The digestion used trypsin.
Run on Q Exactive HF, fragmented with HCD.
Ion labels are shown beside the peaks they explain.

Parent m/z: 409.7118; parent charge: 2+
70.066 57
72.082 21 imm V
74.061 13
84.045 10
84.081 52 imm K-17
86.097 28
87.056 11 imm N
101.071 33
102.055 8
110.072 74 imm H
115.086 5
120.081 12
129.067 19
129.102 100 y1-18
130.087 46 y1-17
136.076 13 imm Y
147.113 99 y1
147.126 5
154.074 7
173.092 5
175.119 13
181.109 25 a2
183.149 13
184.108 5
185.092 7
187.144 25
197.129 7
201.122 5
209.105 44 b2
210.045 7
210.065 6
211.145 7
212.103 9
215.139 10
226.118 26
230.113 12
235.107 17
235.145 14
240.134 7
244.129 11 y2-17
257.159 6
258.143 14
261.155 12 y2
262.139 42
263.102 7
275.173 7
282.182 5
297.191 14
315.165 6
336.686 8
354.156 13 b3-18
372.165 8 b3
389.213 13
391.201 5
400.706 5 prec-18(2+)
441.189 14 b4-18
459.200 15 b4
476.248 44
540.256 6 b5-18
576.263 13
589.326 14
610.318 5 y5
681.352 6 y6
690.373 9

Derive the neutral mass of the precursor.
Taking the proton mass 1.00728 off the m/z and then multiplying by 2 gives 817.409 Da.

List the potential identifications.
#1 HAYSVNK (high)

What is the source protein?
Single-stranded DNA-binding protein, mitochondrial (mtss-1, P34496, Caenorhabditis elegans), residues 50 to 56.